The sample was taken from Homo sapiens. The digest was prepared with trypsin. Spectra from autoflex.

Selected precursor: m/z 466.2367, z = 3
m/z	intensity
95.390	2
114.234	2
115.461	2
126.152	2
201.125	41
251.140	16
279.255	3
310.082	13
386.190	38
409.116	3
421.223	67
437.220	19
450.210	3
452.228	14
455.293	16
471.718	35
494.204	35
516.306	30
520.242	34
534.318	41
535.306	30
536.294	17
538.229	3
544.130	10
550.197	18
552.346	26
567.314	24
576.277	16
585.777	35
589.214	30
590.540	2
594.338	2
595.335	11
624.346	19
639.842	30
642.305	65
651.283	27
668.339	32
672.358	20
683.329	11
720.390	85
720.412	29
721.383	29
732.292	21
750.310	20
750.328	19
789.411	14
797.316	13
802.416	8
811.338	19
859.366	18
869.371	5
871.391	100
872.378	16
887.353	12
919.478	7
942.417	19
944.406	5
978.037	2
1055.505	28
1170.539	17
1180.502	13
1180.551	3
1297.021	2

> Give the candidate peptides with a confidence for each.
LLDIAC(+47.98)WIHHK (90%)

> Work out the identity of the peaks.
y3 at 421.22 | y4 at 534.32 | y5 at 720.39 | y6 at 871.39 | y7 at 942.42 | y7(2+) at 471.72 | y8 at 1055.51 | y9 at 1170.54 | y9(2+) at 585.78 | y10(2+) at 642.31 | b4 at 455.29 | y4-18 at 516.31 | int AC(+47.98)W at 409.12

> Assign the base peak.
m/z: 871.391 | Ion: y6 | Description: the last 6 residues (CWIHHK), charge 1+